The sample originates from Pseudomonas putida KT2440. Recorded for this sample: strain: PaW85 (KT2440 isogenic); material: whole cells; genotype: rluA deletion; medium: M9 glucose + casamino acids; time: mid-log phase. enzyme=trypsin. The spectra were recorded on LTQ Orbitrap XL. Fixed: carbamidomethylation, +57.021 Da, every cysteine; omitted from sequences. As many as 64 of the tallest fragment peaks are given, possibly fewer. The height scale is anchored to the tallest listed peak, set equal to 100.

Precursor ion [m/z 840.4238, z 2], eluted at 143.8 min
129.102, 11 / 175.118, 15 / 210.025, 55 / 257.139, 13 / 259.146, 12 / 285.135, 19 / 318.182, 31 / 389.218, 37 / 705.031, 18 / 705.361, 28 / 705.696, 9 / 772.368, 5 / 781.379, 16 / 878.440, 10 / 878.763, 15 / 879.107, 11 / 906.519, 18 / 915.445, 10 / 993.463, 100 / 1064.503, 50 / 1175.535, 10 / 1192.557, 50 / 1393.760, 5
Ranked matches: {"GFIAVQAPDGSEAYVR": "90%"}
Mods: none; Monoisotopic mass: 1678.8315 Da; Backbone bonds with an ion: 7 of 15; Source protein: Flagellar basal-body rod protein FlgF (flgF, Q88ER7); Neutral mass: 1678.833 Da; Residues the ladder does not order: G1-I3, P8-D9, G10-V15
Fragment matches: 175.12 -> y1+ | 318.18 -> b3+ | 389.22 -> b4+ | 781.38 -> y7+ | 993.46 -> y9+ | 1064.50 -> y10+ | 1175.54 -> y11-NH3+ | 1192.56 -> y11+